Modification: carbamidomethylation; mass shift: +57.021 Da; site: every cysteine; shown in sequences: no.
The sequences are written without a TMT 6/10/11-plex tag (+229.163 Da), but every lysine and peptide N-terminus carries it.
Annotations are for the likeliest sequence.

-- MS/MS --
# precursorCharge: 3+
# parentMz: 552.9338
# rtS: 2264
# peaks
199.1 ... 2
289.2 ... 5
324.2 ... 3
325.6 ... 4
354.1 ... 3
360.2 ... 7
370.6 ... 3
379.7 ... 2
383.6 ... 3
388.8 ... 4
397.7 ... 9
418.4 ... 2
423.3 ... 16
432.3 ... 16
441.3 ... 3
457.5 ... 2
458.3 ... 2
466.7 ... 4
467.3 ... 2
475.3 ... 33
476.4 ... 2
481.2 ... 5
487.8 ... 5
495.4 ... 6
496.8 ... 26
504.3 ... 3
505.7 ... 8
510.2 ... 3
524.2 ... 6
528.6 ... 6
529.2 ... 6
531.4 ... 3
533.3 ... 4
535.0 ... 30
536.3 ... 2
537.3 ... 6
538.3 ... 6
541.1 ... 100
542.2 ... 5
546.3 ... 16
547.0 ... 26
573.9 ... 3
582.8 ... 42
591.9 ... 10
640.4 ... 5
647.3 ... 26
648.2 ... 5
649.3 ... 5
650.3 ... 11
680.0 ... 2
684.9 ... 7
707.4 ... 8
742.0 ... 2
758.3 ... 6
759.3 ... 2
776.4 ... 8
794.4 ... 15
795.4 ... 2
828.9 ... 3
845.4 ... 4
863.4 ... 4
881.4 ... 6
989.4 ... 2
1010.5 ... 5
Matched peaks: 289.2 y2 +NR; 360.2 y3 +A; 475.3 y4 +D; 546.3 y5 +A; 647.3 y6 +T; 324.2 y6 2+; 388.8 y7 2+ +E; 504.3 y10 2+ +GSS; 537.3 b2 +CF; 650.3 b3 +L; 707.4 b4 +G; 794.4 b5 +S; 397.7 b5 2+; 881.4 b6 +S; 441.3 b6 2+; 1010.5 b7 +E; 505.7 b7 2+; 591.9 b9 2+ +TA; 649.3 b10 2+ +D; 684.9 b11 2+ +A; 742.0 b12 2+ +N; 529.2 y5-NH3; 758.3 y7-H2O; 845.4 y8-H2O; 423.3 y8-H2O 2+; 496.8 b7-H2O 2+; 582.8 b9-H2O 2+; 432.3 y8 2+ or b6-H2O 2+; 547.0 precursor-H2O 3+; 476.4 y4 isotope; 648.2 y6 isotope; 759.3 y7-H2O isotope; 795.4 b5 isotope
Assignment: CFLGSSETADANR (prob. 0.99)
Calculated mass: 1655.7776 Da; Precursor error: +1.2 ppm; Share of listed intensity explained: 60%; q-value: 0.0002; Measured neutral mass: 1655.780 Da; Residues the ladder does not order: C1-F2

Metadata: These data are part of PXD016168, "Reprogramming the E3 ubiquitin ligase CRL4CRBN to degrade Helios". Origin (species): Homo sapiens. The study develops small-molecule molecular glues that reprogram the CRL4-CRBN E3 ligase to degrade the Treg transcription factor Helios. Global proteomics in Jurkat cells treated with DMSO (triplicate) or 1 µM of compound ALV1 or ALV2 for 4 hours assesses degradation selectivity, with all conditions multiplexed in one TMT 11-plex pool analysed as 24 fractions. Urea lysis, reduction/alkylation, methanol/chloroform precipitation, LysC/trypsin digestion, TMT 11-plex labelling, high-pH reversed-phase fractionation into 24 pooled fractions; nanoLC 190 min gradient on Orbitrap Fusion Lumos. The sample: run type: fraction series; strain: Jurkat; material: cells; health: T-cell acute lymphoblastic leukemia cell line; time: 4 hours; tmt channels: vehicle (DMSO) x3, ALV1 1 µM, ALV2 1 µM; fraction: 4. Digestion protease: trypsin. Mass spectrometer: Orbitrap Fusion Lumos. Fragmentation method: CID. Fragment m/z values are accurate only to about 0.5.